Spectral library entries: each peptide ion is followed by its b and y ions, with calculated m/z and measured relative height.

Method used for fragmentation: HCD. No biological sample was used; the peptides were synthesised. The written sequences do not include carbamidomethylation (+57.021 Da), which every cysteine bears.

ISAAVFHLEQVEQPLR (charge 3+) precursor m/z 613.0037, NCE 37
175.12 359 y(1)
201.12 175 b(2)
385.26 299 y(3)
513.31 292 y(4)
624.84 538 y(10)^2
642.36 263 y(5)
698.37 163 y(11)^2
726.39 67 b(7)
741.43 255 y(6)
783.43 60 y(13)^2
862.46 207 y(15)^2
869.48 396 y(7)
998.53 999 y(8)
1111.61 972 y(9)
1248.67 554 y(10)
1395.74 355 y(11)

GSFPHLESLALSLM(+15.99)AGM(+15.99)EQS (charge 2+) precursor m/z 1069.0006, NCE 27
234.11 299 y(2)
363.15 179 y(3)
510.19 171 y(4)
567.21 198 y(5)
638.24 298 y(6)
639.32 232 b(6)
768.37 291 b(7)
785.28 347 y(7)
898.36 156 y(8)
968.48 396 b(9)
985.40 221 y(9)
1039.52 816 b(10)
1098.48 262 y(10)
1152.60 999 b(11)
1169.52 162 y(11)
1239.64 459 b(12)
1352.72 294 b(13)
1499.76 448 b(14)
1570.79 310 b(15)

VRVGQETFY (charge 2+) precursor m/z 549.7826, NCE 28
182.08 752 y(1)
256.18 106 b(2)
329.15 463 y(2)
335.19 32 b(6)^2
355.25 23 b(3)
385.71 195 b(7)^2
412.27 20 b(4)
430.20 28 y(3)
459.25 58 b(8)^2
540.33 163 b(5)
669.37 344 b(6)
770.42 999 b(7)
843.39 26 y(7)
917.48 954 b(8)
999.49 21 y(8)

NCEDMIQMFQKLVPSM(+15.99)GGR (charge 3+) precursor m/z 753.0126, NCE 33
175.12 100 y(1)
275.08 264 b(2)
289.16 22 y(3)
310.64 107 y(6)^2
404.12 63 b(3)
480.77 28 y(9)^2
519.15 106 b(4)
523.23 27 y(5)
618.33 19 y(11)^2
620.28 999 y(6)
650.19 26 b(5)
683.85 65 y(12)^2
719.35 248 y(7)
747.88 81 y(13)^2
804.42 124 y(14)^2
832.43 226 y(8)
869.94 87 y(15)^2
927.46 115 y(16)^2
991.98 152 y(17)^2
1088.59 35 y(10)
1235.66 82 y(11)

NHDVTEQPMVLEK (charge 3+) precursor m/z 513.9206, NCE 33
147.11 213 y(1)
252.11 388 b(2)
276.16 166 y(2)
284.13 44 b(5)^2
310.18 8 y(5)^2
348.65 38 b(6)^2
358.70 439 y(6)^2
367.14 472 b(3)
389.24 353 y(3)
412.68 12 b(7)^2
461.21 17 b(8)^2
466.20 533 b(4)
488.31 290 y(4)
567.25 292 b(5)
619.35 191 y(5)
696.29 251 b(6)
716.40 999 y(6)
824.35 102 b(7)
844.46 20 y(7)

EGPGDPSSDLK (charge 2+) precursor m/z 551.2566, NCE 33
147.11 69 y(1)
187.07 24 b(2)
260.20 183 y(2)
323.67 40 y(6)^2
341.15 9 b(4)
375.22 24 y(3)
456.17 18 b(5)
458.22 410 y(9)^2
462.26 46 y(4)
486.74 37 y(10)^2
549.29 54 y(5)
646.34 999 y(6)
761.37 105 y(7)
818.39 183 y(8)
915.44 36 y(9)
972.46 8 y(10)

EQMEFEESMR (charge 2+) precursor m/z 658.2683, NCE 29
175.12 98 y(1)
258.11 308 b(2)
306.16 48 y(2)
389.15 31 b(3)
393.19 259 y(3)
399.68 12 y(6)^2
518.19 8 b(4)
522.23 321 y(4)
529.72 30 y(8)^2
651.28 539 y(5)
798.35 999 y(6)
927.39 585 y(7)
1058.43 877 y(8)